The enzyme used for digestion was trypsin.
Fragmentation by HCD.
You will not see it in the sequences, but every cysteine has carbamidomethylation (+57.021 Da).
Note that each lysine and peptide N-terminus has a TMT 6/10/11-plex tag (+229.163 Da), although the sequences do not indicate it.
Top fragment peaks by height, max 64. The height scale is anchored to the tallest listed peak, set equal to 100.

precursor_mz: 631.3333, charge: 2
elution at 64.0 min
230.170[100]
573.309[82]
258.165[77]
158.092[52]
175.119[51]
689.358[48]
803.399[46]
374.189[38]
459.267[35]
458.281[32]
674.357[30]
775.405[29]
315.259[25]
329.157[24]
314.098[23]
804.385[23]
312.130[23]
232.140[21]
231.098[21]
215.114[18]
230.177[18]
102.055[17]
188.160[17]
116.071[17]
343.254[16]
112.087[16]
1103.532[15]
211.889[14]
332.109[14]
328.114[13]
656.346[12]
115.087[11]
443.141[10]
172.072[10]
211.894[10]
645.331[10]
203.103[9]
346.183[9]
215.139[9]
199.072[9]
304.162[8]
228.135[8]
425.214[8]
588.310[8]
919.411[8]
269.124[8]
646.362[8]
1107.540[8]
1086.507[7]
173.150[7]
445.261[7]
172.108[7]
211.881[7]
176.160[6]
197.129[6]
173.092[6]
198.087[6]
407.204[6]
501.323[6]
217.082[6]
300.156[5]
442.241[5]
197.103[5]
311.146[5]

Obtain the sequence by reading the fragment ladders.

Precursor at m/z 631.3333 and 2+, hence neutral mass 1260.652 Da.

y-ion ladder, read starting at the C-terminus, from H2O plus a proton (19.018):
y1 175.119: +156.101 = R
y2 232.140: +57.021 = G
y3 346.183: +114.043 = N
y4 459.267: +113.084 = L/I
y5 588.310: +129.043 = E
y6 689.358: +101.048 = T
y7 804.385: +115.027 = D
y8 919.411: +115.026 = D
Interval from the last y ion to the full peptide (MH+): 342.25 = L/I with the terminal +229.16

In the b series, reading runs from the N-terminus and begins at a proton (1.007):
b1 343.254: +342.247 = L/I with the terminal +229.16
b2 458.281: +115.027 = D
b3 573.309: +115.028 = D
b4 674.357: +101.048 = T
b5 803.399: +129.042 = E

The match is LDDTELNGR (calculated mass 1260.651 Da). The ladders do not distinguish L from I.

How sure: 99%
What each peak is: 102.055 imm. E | 112.087 imm. R-NH3 | 158.092 y1-NH3 | 172.072 NG internal | 175.119 y1 | 199.072 DT-H2O internal | 203.103 TE-CO internal | 215.114 y2-NH3 | 217.082 DT internal | 228.135 LN internal | 230.170 intact tag | 231.098 TE internal | 232.140 y2 | 314.098 DDT-H2O internal | 315.259 a1 | 329.157 y3-NH3 | 332.109 DDT internal | 343.254 b1 | 346.183 y3 | 442.241 y4-NH3 | 458.281 b2 | 459.267 y4 | 573.309 b3 | 588.310 y5 | 646.362 a4 | 656.346 b4-H2O | 674.357 b4 | 689.358 y6 | 775.405 a5 | 803.399 b5 | 804.385 y7 | 919.411 y8